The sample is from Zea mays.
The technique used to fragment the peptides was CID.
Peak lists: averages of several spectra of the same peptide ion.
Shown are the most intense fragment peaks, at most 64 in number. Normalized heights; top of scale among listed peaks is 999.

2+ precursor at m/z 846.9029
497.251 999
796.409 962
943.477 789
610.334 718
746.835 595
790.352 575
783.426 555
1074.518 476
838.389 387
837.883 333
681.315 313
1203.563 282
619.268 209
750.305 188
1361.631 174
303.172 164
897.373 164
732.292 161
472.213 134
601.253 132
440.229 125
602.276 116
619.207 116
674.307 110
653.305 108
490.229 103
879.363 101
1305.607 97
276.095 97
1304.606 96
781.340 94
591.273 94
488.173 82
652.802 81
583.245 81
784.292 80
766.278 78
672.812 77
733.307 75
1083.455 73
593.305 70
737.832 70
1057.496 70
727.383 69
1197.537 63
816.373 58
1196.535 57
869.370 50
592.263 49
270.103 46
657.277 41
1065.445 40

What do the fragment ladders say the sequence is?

Precursor m/z 846.9029, charge 2+, neutral mass 1691.791 Da.

y ladder (C-terminus first), start = water + proton (19.018):
y2 303.172: +284.154 = a gap consistent with Q + R
y3 440.229: +137.057 = H
y4 497.251: +57.022 = G
y5 610.334: +113.083 = L/I
y6 796.409: +186.075 = W
y7 943.477: +147.068 = F
y8 1074.518: +131.041 = M
y9 1203.563: +129.045 = E
y10 1304.606: +101.043 = T
y11 1361.631: +57.025 = G
Beyond the last y ion, up to the whole peptide (MH+): 331.17 = an open gap

Take a proton (1.007) as the start and read the b series from the N-terminus:
b ion 490.229: +489.222 = an open gap
b ion 619.268: +129.039 = E
b ion 750.305: +131.037 = M
b ion 897.373: +147.068 = F
b ion 1083.455: +186.082 = W
b ion 1196.535: +113.080 = L/I

Partial sequence: <gap 331.17>GTEMFWLGH<gap 284.154>. L = Leu or Ile.

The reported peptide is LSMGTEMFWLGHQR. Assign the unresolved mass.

331.17: LSM, 331.157 by calculation
284.154: QR, 284.160 by calculation
The whole peptide comes to 1691.791 Da, against 1691.791 measured.

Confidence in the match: confident, 99%
Labelled peaks: [(276.095, "internal SMG"), (303.172, "y2"), (440.229, "y3"), (472.213, "b5-18"), (490.229, "b5"), (497.251, "y4"), (591.273, "a6"), (593.305, "y5-17"), (601.253, "b6-18"), (602.276, "y9^2"), (610.334, "y5"), (619.268, "b6"), (652.802, "y10^2"), (653.305, "y10^2 isotope"), (672.812, "y11-17^2"), (681.315, "y11^2"), (732.292, "b7-18"), (733.307, "b7-18 isotope"), (737.832, "y12-18^2"), (746.835, "y12^2"), (750.305, "b7"), (781.340, "y13-18^2"), (790.352, "y13^2"), (796.409, "y6"), (837.883, "prec-18^2"), (838.389, "prec-17^2"), (869.370, "a8"), (879.363, "b8-18"), (897.373, "b8"), (943.477, "y7"), (1057.496, "y8-17"), (1065.445, "b9-18"), (1074.518, "y8"), (1083.455, "b9"), (1196.535, "b10"), (1197.537, "b10 isotope"), (1203.563, "y9"), (1304.606, "y10"), (1305.607, "y10 isotope"), (1361.631, "y11")]